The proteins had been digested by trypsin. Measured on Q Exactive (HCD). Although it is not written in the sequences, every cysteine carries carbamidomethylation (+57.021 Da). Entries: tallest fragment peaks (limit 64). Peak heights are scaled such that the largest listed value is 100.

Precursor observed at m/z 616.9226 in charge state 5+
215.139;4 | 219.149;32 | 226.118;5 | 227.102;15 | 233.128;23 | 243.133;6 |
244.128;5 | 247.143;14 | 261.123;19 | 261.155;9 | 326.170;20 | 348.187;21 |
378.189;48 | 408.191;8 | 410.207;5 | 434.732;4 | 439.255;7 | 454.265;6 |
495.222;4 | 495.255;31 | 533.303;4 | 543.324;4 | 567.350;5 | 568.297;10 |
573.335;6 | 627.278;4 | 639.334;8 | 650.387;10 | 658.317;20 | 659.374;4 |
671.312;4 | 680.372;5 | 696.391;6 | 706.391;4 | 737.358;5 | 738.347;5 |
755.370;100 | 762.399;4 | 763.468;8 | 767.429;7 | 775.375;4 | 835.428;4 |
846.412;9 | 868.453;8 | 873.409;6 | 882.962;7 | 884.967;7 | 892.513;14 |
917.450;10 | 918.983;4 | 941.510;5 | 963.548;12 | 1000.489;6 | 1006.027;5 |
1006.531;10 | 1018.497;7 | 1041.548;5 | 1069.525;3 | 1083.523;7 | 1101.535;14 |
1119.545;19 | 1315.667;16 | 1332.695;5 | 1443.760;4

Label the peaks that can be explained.
261.155 y2 | 348.187 y3 | 495.255 y4 | 658.317 y5 | 755.370 y6 | 378.189 y6(2+) | 868.453 y7 | 434.732 y7(2+) | 247.143 b2 | 410.207 b3 | 775.375 b6 | 846.412 b7 | 917.450 b8 | 1018.497 b9 | 1119.545 b10 | 1315.667 b12 | 1443.760 b13 | 835.428 b15(2+) | 884.967 b16(2+) | 941.510 b17(2+) | 1006.027 b18(2+) | 1041.548 b19(2+) | 244.128 y2-NH3 | 737.358 y6-H2O | 738.347 y6-NH3 | 1000.489 b9-H2O | 1101.535 b10-H2O | 762.399 b14-NH3(2+) | 219.149 a2 | 215.139 int. LE-CO | 227.102 int. PE | 233.128 int. PY-CO | 243.133 int. LE | 261.123 int. PY | 326.170 int. PEV | 408.191 int. PYF | 439.255 int. PEVL | 454.265 int. VKPE | 495.222 int. PYFS | 568.297 int. PEVLE | 639.334 int. PEVLEA | 650.387 int. PVKPEV | 1006.531 b18(2+) M+1

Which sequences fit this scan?
FVYLDHAATTPVKPEVLEAMLPYFSNK [99%]

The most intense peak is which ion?
Assignment for m/z 755.370: y6, i.e. the last 6 residues (PYFSNK), charge 1+.

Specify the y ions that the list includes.
y2, y3, y4, y5, y6 and y7.

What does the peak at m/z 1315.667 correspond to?
It is b12 at m/z 1315.667: the first 12 residues (FVYLDHAATTPV), charge 1+.